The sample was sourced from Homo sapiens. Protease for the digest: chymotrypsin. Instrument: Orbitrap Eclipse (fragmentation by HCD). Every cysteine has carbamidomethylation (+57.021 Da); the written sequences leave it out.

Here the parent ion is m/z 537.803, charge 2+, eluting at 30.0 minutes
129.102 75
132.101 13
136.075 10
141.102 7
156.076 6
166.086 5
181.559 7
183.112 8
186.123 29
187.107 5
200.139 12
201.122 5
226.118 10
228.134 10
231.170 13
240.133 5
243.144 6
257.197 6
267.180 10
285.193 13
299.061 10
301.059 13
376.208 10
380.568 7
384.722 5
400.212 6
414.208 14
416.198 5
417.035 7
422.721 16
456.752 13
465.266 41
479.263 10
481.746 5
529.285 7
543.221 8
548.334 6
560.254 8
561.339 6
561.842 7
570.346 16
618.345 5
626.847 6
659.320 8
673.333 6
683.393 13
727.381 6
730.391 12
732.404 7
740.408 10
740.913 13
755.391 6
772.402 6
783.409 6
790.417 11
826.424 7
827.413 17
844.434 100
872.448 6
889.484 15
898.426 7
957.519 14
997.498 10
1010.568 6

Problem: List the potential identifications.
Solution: GKVKEGMNIV
Conf.: 99%

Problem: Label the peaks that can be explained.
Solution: 844.434 = b(8), 186.123 = b(2), 827.413 = b(8)-NH3, 422.721 = b(8)²⁺, 889.484 = y(8), 414.208 = b(8)-NH3²⁺, 957.519 = b(9), 231.170 = y(2), 285.193 = b(3), 730.391 = b(7), 790.417 = y(7), 479.263 = b(9)²⁺, 267.180 = b(3)-H2O, 529.285 = prec-NH3²⁺, 826.424 = b(8)-H2O, 772.402 = y(7)-H2O, 257.197 = a(3), 872.448 = y(8)-NH3, 416.198 = int GMNI